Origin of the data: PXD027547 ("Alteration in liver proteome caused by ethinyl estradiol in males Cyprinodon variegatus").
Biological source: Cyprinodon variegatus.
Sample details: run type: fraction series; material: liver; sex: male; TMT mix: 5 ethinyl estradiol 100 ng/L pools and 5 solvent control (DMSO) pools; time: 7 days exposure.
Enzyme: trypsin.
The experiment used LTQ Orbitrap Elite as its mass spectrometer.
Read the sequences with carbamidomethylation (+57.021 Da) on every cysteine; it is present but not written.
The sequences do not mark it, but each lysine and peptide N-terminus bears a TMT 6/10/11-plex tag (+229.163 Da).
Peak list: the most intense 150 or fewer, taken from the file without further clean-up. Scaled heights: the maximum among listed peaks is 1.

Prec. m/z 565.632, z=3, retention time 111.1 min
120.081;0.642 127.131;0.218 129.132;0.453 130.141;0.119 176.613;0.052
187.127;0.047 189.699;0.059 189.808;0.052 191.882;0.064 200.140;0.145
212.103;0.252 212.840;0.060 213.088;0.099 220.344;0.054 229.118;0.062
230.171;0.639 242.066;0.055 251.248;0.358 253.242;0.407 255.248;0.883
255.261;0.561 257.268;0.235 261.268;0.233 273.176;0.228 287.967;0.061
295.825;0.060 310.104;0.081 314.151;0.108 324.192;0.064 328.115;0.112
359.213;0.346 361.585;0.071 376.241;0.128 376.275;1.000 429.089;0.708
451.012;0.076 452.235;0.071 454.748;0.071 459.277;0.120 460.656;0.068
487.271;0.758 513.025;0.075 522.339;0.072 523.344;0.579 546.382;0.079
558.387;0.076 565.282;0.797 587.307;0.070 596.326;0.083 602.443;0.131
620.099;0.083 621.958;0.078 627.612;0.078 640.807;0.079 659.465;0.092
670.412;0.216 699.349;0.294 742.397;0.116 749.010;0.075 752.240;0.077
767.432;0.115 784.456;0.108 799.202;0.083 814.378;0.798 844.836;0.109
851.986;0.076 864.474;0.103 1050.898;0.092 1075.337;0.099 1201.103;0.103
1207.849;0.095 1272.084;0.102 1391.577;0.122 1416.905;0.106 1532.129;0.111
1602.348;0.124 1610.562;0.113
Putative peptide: EQPDDPNFFK (prob. 99%)
Modified residues: only the fixed ones
Molecular formula: C72[13C]8H117N15[15N]2O23
Backbone bonds with an ion: 8 of 9
From protein: Glutamate dehydrogenase (A0A3Q2DEG7)
Position in protein: 43-52
Interpreted peaks: 376.275 -> y1 | 523.344 -> y2 | 670.412 -> y3 | 784.456 -> y4 | 359.213 -> b1 | 487.271 -> b2 | 699.349 -> b4 | 814.378 -> b5 | 767.432 -> y4-NH3 | 864.474 -> y5-NH3 | 459.277 -> a2 | 328.115 -> internal-PDD | 120.081 -> imm. F | 230.171 -> intact tag | 127.131 -> tag reporter | 129.132 -> tag reporter | 130.141 -> tag reporter